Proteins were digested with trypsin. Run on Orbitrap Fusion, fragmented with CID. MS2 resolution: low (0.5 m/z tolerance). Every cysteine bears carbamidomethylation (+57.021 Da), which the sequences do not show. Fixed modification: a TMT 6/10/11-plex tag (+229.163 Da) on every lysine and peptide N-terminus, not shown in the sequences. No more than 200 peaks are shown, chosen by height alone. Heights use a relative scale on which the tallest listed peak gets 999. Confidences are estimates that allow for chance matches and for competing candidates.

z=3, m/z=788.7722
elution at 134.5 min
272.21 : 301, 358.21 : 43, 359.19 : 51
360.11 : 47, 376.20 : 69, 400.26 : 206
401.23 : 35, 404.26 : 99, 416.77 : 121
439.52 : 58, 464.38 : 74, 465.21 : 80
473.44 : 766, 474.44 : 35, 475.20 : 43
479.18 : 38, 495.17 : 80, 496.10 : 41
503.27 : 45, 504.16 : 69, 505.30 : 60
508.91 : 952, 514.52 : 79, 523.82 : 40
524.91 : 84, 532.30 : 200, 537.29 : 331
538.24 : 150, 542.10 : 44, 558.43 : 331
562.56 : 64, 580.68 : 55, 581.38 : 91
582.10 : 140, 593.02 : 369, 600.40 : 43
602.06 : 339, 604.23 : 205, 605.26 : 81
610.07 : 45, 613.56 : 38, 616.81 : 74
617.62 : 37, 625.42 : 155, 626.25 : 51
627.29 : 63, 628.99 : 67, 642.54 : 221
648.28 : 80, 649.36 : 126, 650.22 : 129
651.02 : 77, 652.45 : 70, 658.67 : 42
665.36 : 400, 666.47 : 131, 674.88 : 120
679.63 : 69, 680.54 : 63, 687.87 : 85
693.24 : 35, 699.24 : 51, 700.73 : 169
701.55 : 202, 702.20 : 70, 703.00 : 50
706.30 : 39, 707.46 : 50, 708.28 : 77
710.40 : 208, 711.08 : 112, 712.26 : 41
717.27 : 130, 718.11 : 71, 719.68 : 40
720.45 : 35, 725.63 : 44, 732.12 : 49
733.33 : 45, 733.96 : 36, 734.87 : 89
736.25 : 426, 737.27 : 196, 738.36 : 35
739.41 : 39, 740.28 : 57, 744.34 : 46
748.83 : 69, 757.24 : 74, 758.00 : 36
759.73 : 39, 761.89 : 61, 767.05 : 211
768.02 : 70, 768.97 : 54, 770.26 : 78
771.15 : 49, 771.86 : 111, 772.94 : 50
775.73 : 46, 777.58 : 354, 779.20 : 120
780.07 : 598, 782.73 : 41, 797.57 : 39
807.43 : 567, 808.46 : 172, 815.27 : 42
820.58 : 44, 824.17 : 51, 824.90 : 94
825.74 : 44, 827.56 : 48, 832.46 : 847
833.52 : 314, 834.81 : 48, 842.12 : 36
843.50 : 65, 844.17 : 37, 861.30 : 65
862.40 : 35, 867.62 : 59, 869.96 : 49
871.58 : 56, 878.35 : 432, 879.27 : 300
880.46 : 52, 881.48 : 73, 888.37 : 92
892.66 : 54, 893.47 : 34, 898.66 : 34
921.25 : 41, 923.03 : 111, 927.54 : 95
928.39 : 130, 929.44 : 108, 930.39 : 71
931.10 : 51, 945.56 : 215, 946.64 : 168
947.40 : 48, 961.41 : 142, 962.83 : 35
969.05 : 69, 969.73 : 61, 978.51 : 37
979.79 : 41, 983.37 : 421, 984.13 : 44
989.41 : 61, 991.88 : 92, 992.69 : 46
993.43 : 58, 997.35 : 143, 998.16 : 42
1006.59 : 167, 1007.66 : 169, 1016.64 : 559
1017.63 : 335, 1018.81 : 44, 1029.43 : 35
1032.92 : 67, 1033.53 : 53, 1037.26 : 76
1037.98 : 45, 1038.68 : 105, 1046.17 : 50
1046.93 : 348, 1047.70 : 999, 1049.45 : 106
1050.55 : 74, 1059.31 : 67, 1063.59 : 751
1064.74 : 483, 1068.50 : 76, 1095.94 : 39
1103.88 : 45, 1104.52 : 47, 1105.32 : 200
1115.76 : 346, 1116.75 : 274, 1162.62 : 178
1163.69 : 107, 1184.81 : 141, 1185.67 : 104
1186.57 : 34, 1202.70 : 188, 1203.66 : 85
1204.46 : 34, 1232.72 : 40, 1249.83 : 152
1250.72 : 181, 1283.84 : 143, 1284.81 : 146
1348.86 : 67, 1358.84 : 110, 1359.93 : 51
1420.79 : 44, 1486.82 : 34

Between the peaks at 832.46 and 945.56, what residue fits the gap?
Observed difference: 113.10. Matching residue: leucine or isoleucine (L/I). Residue mass: 113.08.

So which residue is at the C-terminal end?
Arginine, symbol R.

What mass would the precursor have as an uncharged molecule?
2363.295 Da; that is (m/z − 1.00728) times 3.

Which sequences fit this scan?
QFVLDLAVSVGQAAAQHQPR
Certainty: firm

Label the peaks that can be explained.
832.46 → b5
1063.59 → y10
807.43 → y7
1016.64 → b7
1064.74 → y10+i
878.35 → y8
736.25 → y6
983.37 → b17(2+)
665.36 → y5
1046.93 → b18(2+)
1115.76 → b8
602.06 → b9(2+)
1017.63 → b7+i
537.29 → y4
833.52 → b5+i
272.21 → y2
879.27 → y8+i
1116.75 → b8+i
642.54 → b10-H2O(2+)
945.56 → b6
767.05 → y15(2+)
710.40 → y14(2+)
400.26 → y3
701.55 → y14-H2O(2+)
532.30 → y10(2+)
737.27 → y6+i
1202.70 → b9
1162.62 → y11
808.46 → y7+i
1006.59 → y9
625.42 → y12(2+)
538.24 → y4+i
582.10 → y11(2+)
666.47 → y5+i
674.88 → y13(2+)
1358.84 → b11
1163.69 → y11+i
404.26 → y7(2+)
927.54 → b6-H2O
824.90 → y16(2+)
1203.66 → b9+i
1359.93 → b11+i
358.21 → b1
401.23 → y3+i
1486.82 → b12

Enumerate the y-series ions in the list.
y2, y3, y4, y5, y6, y7, y8, y9, y10, y11, y12, y13, y14, y15 and y16.

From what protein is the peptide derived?
NAD-dependent epimerase/dehydratase family protein (PAPYR_2414, A0ABQ8USP5), residues 5634 to 5653.

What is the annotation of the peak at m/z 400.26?
What appears at m/z 400.26 is y3, namely the last 3 residues (QPR), charge 1+.

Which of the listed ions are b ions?
b1, b5, b6, b7, b8, b9, b11, b12, b17 and b18.